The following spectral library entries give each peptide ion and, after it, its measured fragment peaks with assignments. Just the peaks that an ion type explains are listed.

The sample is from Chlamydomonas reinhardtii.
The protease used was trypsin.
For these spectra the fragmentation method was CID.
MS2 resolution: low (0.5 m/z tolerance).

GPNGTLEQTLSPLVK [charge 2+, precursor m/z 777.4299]
456.39	731 = y4+
457.41	101 = y4+ 13C
522.35	190 = b6-H2O+
540.42	123 = b6+
543.42	774 = y5+
544.43	132 = y5+ 13C
651.39	166 = b7-H2O+
656.51	268 = y6+
669.39	101 = b7+
749.02	119 = y14++
757.55	510 = y7+
758.63	128 = y7+ 13C
768.41	479 = p-H2O++
867.61	116 = y8-H2O+
868.57	128 = y8-NH3+
885.61	503 = y8+
886.63	167 = y8+ 13C
993.52	263 = b10-H2O+
994.47	204 = b10-H2O+ 13C
1011.53	226 = b10+
1012.55	135 = b10+ 13C
1014.64	999 = y9+
1015.61	383 = y9+ 13C
1080.58	311 = b11-H2O+
1098.57	339 = b11+
1099.56	137 = b11+ 13C
1127.66	528 = y10+
1128.71	323 = y10+ 13C
1228.73	145 = y11+
1285.74	235 = y12+
1286.71	159 = y12+ 13C
1407.78	201 = b14+
1408.83	130 = b14+ 13C
Posterior probability: 0.99

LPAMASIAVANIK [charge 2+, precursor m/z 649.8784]
374.46	150 = y3+
413.43	139 = b4+
445.52	320 = y4+
446.55	94 = y4+ 13C
456.44	122 = a5+
484.50	216 = b5+
544.49	387 = y5+
545.57	123 = y5+ 13C
571.51	142 = b6+
593.43	936 = y12++
615.52	829 = y6+
616.51	288 = y6+ 13C
641.09	266 = p-H2O++
666.47	124 = b7-H2O+
684.56	170 = b7+
728.56	363 = y7+
729.62	147 = y7+ 13C
737.48	101 = b8-H2O+
755.45	124 = b8+
815.56	999 = y8+
816.55	422 = y8+ 13C
854.51	120 = b9+
886.59	948 = y9+
887.57	434 = y9+ 13C
925.57	90 = b10+
1017.65	385 = y10+
1018.60	229 = y10+ 13C
1088.68	501 = y11+
1089.63	298 = y11+ 13C
Posterior probability: 0.99

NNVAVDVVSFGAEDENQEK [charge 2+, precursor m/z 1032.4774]
498.25	57 = b5+
647.38	54 = y5+
695.44	120 = b7-NH3+
712.39	97 = b7+
762.33	131 = y6+
794.48	201 = b8-NH3+
795.43	62 = b8-NH3+ 13C
811.54	199 = b8+
812.54	68 = b8+ 13C
881.54	67 = b9-NH3+
891.43	150 = y7+
898.56	95 = b9+
962.48	188 = y8+
975.74	54 = y18++
1019.50	719 = y9+
1020.48	269 = y9+ 13C
1045.51	300 = b10+
1046.45	185 = b10+ 13C
1102.66	56 = b11+
1166.56	356 = y10+
1167.57	120 = y10+ 13C
1173.68	52 = b12+
1235.58	57 = y11-H2O+
1253.55	999 = y11+
1254.56	381 = y11+ 13C
1302.69	57 = b13+
1352.65	376 = y12+
1353.68	178 = y12+ 13C
1451.70	102 = y13+
1566.74	258 = y14+
1567.70	145 = y14+ 13C
1665.79	104 = y15+
1666.81	57 = y15+ 13C
1736.78	131 = y16+
1737.83	85 = y16+ 13C
Posterior probability: 0.99

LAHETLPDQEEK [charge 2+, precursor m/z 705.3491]
451.15	69 = b4+
533.28	68 = y4+
552.32	72 = b5+
613.40	683 = y10++
647.42	148 = b6-H2O+
665.37	267 = b6+
696.47	999 = p-H2O++
745.30	375 = y6+
746.18	83 = y6+ 13C
858.49	128 = y7+
877.25	95 = b8+
959.44	210 = y8+
960.39	92 = y8+ 13C
1088.60	185 = y9+
1089.54	82 = y9+ 13C
Posterior probability: 0.99